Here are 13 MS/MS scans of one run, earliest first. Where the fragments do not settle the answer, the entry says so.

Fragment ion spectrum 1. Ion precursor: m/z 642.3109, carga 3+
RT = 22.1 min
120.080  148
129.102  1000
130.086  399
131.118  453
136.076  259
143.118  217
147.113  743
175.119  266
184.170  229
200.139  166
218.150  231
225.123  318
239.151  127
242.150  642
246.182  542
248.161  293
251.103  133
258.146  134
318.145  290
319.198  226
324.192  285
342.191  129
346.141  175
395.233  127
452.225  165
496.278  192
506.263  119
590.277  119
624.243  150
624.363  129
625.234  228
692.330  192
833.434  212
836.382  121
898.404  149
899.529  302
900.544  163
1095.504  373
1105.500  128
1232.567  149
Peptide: IQVGSAHHSTSQGEMEVK (90%)
Mods: none | Theoretical neutral mass: 1923.9109 Da | Intensity explained: 46% | Residues the ladder does not order: I1-Q2, V3-H7, S9-Q12, G13-E14, M15-E16
Annotated peaks: y1-H2O 129.102, y1-NH3 130.086, y1 147.113, b2-NH3 225.123, b2 242.150, y2 246.182, b3-NH3 324.192, y4 506.263, y6 692.330, y10 1095.504, y11 1232.567

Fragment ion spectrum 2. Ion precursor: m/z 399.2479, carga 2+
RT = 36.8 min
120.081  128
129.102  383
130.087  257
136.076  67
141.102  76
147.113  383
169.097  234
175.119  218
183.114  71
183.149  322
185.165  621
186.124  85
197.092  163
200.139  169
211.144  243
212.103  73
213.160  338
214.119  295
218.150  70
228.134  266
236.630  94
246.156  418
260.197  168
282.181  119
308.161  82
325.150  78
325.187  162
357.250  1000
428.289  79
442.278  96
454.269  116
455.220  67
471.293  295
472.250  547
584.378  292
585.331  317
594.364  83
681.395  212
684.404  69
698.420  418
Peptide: VNINPLK (50%) or VNINPIK (50%)
The sequence fits with Ile and with Leu.
Annotated peaks (top candidate): y1-H2O 129.102, y1-NH3 130.087, y1 147.113, internal PL-CO 183.149, a2 186.124, b2-NH3 197.092, internal NI-CO 200.139, internal PL 211.144, internal NP 212.103, b2 214.119, internal NI 228.134, y2 260.197, internal INP 325.187, y3 357.250, y4-NH3 454.269, y4 471.293, y5 584.378, y6-NH3 681.395, y6 698.420

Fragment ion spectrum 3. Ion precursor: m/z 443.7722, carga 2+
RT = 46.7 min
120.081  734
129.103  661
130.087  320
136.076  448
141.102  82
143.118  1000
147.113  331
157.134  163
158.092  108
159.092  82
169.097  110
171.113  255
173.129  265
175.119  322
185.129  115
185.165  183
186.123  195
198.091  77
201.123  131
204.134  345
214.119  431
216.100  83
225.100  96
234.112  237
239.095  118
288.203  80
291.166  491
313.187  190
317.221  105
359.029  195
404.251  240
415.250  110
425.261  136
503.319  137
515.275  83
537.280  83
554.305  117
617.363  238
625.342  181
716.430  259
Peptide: GIVNVISGK (99%)
Mods: none | Theoretical neutral mass: 885.5284 Da | Intensity explained: 49% | Residues the ladder does not order: G1-I2
Annotated peaks: y1-H2O 129.103, y1-NH3 130.087, a2 143.118, y1 147.113, b2 171.113, y2-H2O 186.123, y2 204.134, y3 291.166, internal VNV 313.187, y4 404.251, y5 503.319, y6 617.363, y7 716.430

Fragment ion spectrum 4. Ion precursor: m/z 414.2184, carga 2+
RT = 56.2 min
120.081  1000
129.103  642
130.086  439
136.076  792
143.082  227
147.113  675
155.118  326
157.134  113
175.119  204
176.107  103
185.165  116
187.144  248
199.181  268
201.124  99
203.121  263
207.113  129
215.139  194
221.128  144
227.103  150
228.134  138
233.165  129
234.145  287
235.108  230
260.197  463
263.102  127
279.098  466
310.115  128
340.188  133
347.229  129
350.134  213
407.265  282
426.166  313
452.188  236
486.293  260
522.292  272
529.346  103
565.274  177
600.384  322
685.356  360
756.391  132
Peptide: AAYDFLK (95%)
Mods: none | Theoretical neutral mass: 826.4225 Da | Intensity explained: 61% | Residues the ladder does not order: none
Annotated peaks: F immonium 120.081, y1-H2O 129.103, y1-NH3 130.086, Y immonium 136.076, b2 143.082, y1 147.113, internal AY-CO 207.113, internal AY 235.108, y2 260.197, internal DF 263.102, internal YD 279.098, internal AYD 350.134, y3 407.265, internal YDF 426.166, y4 522.292, y5 685.356, y6 756.391

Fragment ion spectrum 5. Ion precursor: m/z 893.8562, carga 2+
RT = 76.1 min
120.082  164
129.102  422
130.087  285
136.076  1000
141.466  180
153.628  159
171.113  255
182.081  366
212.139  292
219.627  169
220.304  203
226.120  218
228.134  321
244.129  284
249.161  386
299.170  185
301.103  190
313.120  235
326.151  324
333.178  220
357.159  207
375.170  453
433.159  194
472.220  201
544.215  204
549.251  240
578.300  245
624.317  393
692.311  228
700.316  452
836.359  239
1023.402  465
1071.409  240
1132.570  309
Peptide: KDMPPMPGGGM[Oxidation]GGMGGMY (45%) or KDMPPMPGGGMGGM[Oxidation]GGMY (40%)
The peaks do not settle the modification site.
Annotated peaks (top candidate): Y immonium 136.076, y1 182.081, b2-H2O 226.120, b2 244.129, y2 313.120, internal MPP 326.151, b3-H2O 357.159, b3 375.170, b4 472.220, b6 700.316, y12-CH4SO 1023.402

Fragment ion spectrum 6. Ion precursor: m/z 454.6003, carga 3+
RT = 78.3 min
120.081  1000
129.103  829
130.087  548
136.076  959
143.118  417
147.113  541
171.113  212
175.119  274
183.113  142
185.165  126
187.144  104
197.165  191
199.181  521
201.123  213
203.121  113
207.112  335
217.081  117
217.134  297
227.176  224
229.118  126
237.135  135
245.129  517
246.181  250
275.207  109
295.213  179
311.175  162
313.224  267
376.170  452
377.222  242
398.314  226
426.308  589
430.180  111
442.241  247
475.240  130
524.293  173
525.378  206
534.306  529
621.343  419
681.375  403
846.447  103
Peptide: KALIVTDPFMVK (99%)
Mods: none | Theoretical neutral mass: 1360.7788 Da | Intensity explained: 50% | Residues the ladder does not order: K1-L3, T6-D7
Annotated peaks: F immonium 120.081, y1-H2O 129.103, y1-NH3 130.087, y1 147.113, b2-NH3 183.113, y2 246.181, b3-H2O 295.213, y5++ 311.175, b3 313.224, internal PFM 376.170, y3 377.222, a4 398.314, b4 426.308, internal PFMV 475.240, y4 524.293, b5 525.378, y5 621.343

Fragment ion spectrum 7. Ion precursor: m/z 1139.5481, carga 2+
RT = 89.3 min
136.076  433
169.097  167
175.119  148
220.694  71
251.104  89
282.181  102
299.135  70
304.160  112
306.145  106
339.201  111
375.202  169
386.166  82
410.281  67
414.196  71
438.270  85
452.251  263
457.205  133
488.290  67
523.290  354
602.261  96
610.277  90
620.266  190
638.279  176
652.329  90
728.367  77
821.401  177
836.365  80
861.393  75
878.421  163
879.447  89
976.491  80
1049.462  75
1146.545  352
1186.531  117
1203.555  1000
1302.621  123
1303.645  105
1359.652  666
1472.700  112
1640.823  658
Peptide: AAYSSGTPAIGVGPGNGPC[Carbamidomethyl]FIER (90%)
Mods: carbamidomethylation on C19 | Theoretical neutral mass: 2277.0848 Da | Intensity explained: 71% | Residues the ladder does not order: A1-Y3, S4-T7, P8-I10, P14-N16, P18-I21
Annotated peaks: Y immonium 136.076, internal PA 169.097, y1 175.119, internal YS 251.104, internal PAI 282.181, y2 304.160, b3 306.145, internal PAIG 339.201, internal PAIGV 438.270, b7-H2O 620.266, b7 638.279, y14-NH3++ 728.367, y6 821.401, y7-NH3 861.393, y7 878.421, b11 976.491, y10 1146.545, y11-NH3 1186.531, y11 1203.555, y12 1302.621, y13 1359.652, y16 1640.823

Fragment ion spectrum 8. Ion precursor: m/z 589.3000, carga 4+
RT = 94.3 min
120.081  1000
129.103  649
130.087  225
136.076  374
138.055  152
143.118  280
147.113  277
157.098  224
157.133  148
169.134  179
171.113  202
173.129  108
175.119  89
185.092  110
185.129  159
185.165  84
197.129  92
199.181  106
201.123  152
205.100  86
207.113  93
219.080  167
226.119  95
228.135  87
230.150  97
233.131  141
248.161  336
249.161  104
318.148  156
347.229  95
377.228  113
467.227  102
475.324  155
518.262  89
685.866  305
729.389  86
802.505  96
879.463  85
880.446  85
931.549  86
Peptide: VAM[Oxidation]LSFSTMGSASHELVDKVTK (90%)
Mods: oxidation on M3 | Theoretical neutral mass: 2353.1658 Da | Intensity explained: 63% | Residues the ladder does not order: V1-A2, L4-S5, F6-M9, G10-H14, L16-D18
Annotated peaks: F immonium 120.081, y1-H2O 129.103, y1-NH3 130.087, a2 143.118, y1 147.113, b2 171.113, internal LS-CO 173.129, internal LS 201.123, internal AM[Oxidation] 219.080, y2-H2O 230.150, y2 248.161, b3 318.148, y3 347.229, internal SHEL 467.227, y4 475.324, b5 518.262, y13++ 685.866, y7 802.505, y8 931.549

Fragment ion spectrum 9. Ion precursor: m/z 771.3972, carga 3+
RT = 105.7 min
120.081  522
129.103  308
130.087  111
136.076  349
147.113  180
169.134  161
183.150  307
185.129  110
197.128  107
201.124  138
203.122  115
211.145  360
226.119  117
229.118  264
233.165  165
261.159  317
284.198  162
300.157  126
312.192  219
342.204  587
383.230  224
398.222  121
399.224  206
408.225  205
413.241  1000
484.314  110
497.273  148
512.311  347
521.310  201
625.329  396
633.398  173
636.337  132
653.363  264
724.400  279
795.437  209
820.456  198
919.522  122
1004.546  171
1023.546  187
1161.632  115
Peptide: MVQQGAFVYGNIGNEAPLYIK (60%)
Annotated peaks: F immonium 120.081, y1-H2O 129.103, y1-NH3 130.087, Y immonium 136.076, y1 147.113, a2 203.122, y5 633.398, y12-NH3++ 636.337, y9 1004.546

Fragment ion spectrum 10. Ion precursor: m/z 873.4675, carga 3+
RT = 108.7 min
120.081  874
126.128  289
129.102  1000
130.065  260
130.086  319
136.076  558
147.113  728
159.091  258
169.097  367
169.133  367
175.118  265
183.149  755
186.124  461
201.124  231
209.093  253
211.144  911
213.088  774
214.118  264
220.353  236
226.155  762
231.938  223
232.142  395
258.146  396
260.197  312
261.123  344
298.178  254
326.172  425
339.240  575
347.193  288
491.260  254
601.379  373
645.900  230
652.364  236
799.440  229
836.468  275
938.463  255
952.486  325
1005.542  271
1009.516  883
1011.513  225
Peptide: none found

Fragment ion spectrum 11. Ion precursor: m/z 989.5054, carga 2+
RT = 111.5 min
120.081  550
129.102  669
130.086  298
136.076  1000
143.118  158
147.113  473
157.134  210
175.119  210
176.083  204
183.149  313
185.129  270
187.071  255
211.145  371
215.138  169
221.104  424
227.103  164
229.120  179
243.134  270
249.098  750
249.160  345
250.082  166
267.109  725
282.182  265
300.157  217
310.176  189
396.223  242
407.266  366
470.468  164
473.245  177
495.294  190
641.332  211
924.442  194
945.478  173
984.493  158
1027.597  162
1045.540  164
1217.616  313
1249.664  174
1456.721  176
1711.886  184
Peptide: EHPLANVYDSFNAIFIK (90%)
Mods: none | Theoretical neutral mass: 1976.9996 Da | Intensity explained: 62% | Residues the ladder does not order: E1-H2, P3-V7, D9-I14, F15-I16
Annotated peaks: F immonium 120.081, y1-H2O 129.102, y1-NH3 130.086, Y immonium 136.076, y1 147.113, internal LA-CO 157.134, internal PL-CO 183.149, internal LA 185.129, internal PL 211.145, b2-H2O 249.098, b2 267.109, internal PLA 282.182, internal PLAN 396.223, y3 407.266, internal PLANV 495.294, b8 924.442, y10 1217.616, y15 1711.886

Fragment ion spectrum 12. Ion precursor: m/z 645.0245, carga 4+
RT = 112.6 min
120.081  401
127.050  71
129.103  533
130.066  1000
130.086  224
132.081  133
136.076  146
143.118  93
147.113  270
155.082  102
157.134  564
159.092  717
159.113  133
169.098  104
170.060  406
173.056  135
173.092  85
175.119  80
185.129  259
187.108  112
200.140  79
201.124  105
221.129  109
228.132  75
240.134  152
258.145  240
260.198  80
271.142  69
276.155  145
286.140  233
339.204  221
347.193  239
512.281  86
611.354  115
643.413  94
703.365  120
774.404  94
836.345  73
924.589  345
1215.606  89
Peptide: not identified

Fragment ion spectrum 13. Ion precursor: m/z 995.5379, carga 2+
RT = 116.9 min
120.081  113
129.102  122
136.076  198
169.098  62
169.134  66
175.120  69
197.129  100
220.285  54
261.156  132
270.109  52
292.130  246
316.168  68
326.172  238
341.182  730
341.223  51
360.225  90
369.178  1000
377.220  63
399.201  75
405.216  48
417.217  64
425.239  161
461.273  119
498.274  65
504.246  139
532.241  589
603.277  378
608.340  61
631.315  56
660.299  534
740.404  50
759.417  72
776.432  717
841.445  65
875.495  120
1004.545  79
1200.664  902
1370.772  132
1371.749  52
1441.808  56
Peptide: QSAVYAGLPVEVPAFTVNK (99%)
Mods: none | Theoretical neutral mass: 1989.0571 Da | Intensity explained: 81% | Residues the ladder does not order: Q1-Y5, G7-L8, P9-V10, P13-A14, N18-K19
Annotated peaks: F immonium 120.081, y1-H2O 129.102, Y immonium 136.076, internal PA 169.098, internal PV-CO 169.134, internal PV 197.129, y2 261.156, b3-NH3 270.109, internal YAG 292.130, internal PAF 316.168, internal PVE 326.172, y3 360.225, b4-NH3 369.178, internal AVYA 405.216, internal PAFT 417.217, internal PVEV 425.239, y4 461.273, b5-NH3 532.241, b6-NH3 603.277, y5 608.340, b7-NH3 660.299, y7 776.432, y8 875.495, y9 1004.545, y11 1200.664, y13 1370.772, y14 1441.808

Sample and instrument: For digestion, trypsin was used. Data were collected with HCD fragmentation on Q Exactive.